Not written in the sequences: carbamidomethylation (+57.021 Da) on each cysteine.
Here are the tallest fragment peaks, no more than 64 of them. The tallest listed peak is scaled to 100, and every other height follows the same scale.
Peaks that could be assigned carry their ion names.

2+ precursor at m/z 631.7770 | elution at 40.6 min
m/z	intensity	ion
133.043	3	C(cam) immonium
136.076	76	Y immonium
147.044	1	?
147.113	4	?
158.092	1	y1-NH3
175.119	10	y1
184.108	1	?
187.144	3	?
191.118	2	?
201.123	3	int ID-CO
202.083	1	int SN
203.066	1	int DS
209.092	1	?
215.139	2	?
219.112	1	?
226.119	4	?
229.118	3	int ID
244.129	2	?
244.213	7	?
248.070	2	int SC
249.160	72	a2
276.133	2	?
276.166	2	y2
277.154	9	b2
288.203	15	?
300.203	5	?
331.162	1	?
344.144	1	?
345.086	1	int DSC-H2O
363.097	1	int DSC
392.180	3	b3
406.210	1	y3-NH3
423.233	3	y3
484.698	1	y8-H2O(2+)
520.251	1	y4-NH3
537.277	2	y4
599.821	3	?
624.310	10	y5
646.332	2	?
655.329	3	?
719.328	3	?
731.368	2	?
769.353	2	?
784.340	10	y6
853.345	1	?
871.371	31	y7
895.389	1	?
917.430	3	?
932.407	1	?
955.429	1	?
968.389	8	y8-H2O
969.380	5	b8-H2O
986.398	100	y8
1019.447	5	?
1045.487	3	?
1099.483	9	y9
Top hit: YIDSCSNFTR
Certainty: firm
Modifications: only the fixed ones | Chemical formula: C53H79N15O19S | Monoisotopic mass: 1261.5397 Da | Precursor mass error: -0.2 ppm | Intensity explained: 82% | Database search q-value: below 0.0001

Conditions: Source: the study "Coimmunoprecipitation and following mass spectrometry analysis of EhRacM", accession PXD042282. Material from Entamoeba histolytica HM-1:IMSS was analysed. Sample conditions: strain: HM-1:IMSS; material: trophozoites; genotype: HA-EhRacM overexpression; treatment: DSP crosslinking; medium: BIS medium; extract: anti-HA co-immunoprecipitation eluate. The proteins were cleaved with trypsin. Tandem mass spectra were obtained on Orbitrap Fusion Lumos.